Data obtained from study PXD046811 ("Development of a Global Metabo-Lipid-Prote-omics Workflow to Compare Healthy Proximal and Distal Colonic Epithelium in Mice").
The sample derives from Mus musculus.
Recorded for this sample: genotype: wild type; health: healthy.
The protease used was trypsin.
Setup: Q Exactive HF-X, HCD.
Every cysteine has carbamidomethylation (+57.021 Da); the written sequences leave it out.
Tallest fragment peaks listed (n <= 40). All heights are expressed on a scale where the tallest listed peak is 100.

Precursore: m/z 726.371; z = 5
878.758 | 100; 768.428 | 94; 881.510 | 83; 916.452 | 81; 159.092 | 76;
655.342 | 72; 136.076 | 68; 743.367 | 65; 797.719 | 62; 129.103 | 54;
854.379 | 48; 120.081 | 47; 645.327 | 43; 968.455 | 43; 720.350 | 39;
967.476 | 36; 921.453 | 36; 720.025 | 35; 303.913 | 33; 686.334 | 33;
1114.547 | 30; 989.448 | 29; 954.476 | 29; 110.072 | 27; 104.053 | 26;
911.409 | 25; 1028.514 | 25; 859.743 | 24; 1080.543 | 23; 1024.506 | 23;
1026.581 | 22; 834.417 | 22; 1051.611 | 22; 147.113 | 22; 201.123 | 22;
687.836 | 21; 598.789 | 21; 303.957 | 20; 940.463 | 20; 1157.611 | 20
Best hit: KVSPNELILGWYATGHDITEHSVLIHEYYSR
Assignment confidence: high
Backbone bonds with an ion: 11 of 30; Source protein: Eukaryotic translation initiation factor 3 subunit F (Eif3f, Q9DCH4); Location: 166-196; Organism: Mus musculus; Order not fixed by the main ion series: K1-E6, A13-T14, G15-V23, H26-R31
Peak identities: 110.072 imm(H) | 136.076 imm(Y) | 159.092 imm(W) | 655.342 b_6 | 743.367 y_19^3 | 768.428 b_7 | 797.719 y_20^3 | 854.379 y_6 | 859.743 y_21^3 | 878.758 y_22^3 | 881.510 b_8 | 916.452 y_23^3 | 967.476 y_7 | 1028.514 y_17^2 | 1051.611 b_10 | 1080.543 y_8 | 1114.547 y_19^2